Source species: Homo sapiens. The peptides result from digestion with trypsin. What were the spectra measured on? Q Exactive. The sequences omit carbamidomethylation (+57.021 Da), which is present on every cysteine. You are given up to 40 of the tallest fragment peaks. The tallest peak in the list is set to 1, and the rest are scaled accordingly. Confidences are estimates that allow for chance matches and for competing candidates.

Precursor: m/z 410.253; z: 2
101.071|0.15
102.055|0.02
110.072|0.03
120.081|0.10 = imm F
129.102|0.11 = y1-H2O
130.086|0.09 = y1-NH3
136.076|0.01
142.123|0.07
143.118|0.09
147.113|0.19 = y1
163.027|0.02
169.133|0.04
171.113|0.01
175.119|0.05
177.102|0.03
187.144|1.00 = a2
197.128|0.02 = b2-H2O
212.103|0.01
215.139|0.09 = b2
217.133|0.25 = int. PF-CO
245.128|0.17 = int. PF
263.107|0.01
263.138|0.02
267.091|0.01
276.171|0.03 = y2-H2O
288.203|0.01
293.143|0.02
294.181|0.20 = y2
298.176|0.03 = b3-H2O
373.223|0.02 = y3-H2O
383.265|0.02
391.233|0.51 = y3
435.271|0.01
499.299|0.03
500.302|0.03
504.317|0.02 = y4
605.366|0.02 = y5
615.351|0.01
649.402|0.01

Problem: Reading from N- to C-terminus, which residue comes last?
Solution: K = lysine.

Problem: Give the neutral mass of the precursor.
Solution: 818.491 Da = 2 × (m/z − 1.00728).

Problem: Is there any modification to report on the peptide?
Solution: No.

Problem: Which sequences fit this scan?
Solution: TLTIPFK, 0.99